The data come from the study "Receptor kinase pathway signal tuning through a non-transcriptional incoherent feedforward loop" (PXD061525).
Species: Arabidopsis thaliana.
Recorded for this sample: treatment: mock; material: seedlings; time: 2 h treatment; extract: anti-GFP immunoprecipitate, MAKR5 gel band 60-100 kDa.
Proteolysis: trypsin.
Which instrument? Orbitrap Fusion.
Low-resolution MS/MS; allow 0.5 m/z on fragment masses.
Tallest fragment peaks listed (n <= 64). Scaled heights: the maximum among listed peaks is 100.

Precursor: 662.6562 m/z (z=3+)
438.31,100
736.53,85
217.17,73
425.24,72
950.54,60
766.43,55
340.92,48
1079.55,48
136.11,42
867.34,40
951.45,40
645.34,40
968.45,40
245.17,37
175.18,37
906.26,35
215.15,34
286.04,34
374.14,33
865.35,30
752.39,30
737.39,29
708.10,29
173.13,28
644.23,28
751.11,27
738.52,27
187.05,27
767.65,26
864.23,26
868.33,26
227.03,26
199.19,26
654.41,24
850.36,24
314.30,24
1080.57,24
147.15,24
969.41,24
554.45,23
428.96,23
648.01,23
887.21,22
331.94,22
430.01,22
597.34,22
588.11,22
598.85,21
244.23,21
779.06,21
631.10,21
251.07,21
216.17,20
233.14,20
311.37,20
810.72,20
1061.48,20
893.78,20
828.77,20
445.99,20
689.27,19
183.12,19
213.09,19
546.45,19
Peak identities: 438.31 is y4, 136.11 is immonium Y, 867.34 is y8, 968.45 is y9, 644.23 is b12-H2O 2+, 187.05 is b2, 868.33 is y8 13C, 227.03 is y2-NH3, 850.36 is y8-NH3, 147.15 is y1, 969.41 is y9 13C, 244.23 is y2
Possible peptides:
- EGYPLVDIMTGENEPPPK 99%
PTMs: none
Chemical formula: C88H136N20O30S
Theoretical neutral mass: 1984.9452 Da
Intensity explained: 21%
Bonds covered: 6 of 17
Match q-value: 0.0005
Residues the ladder does not order: E1-G2, Y3-M9, G11-E14